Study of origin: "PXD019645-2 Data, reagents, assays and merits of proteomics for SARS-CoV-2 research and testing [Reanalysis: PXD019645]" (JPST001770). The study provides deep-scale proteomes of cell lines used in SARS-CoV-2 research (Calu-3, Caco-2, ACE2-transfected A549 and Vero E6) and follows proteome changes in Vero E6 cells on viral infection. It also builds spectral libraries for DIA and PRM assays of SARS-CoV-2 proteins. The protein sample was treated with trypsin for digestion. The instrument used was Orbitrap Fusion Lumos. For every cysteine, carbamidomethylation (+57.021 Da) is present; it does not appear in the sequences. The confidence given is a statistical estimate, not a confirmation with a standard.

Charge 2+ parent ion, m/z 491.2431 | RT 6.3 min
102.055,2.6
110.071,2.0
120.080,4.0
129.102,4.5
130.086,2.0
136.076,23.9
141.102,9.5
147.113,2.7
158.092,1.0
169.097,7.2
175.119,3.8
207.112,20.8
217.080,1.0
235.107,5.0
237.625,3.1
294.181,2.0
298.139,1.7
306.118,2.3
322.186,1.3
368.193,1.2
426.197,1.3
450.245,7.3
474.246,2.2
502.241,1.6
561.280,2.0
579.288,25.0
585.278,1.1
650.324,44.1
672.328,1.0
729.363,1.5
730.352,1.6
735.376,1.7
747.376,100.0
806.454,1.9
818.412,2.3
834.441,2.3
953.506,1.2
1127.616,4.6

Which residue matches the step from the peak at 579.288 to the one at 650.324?
It works out to 71.036, which fits alanine (A) (residue mass 71.037).

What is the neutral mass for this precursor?
980.472 Da, where the mass equals 2 times (m/z − 1.00728).

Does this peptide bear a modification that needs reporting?
None to report.

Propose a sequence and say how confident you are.
YAPAEQFR (firm, 99%)

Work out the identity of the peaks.
102.06 imm. E, 120.08 imm. F, 136.08 imm. Y, 141.10 AP-CO internal, 158.09 y1-NH3, 169.10 AP internal, 175.12 y1, 207.11 a2, 235.11 b2, 298.14 PAE internal, 322.19 y2, 426.20 PAEQ internal, 450.25 y3, 561.28 y4-H2O, 579.29 y4, 650.32 y5, 729.36 y6-H2O, 730.35 y6-NH3, 747.38 y6, 818.41 y7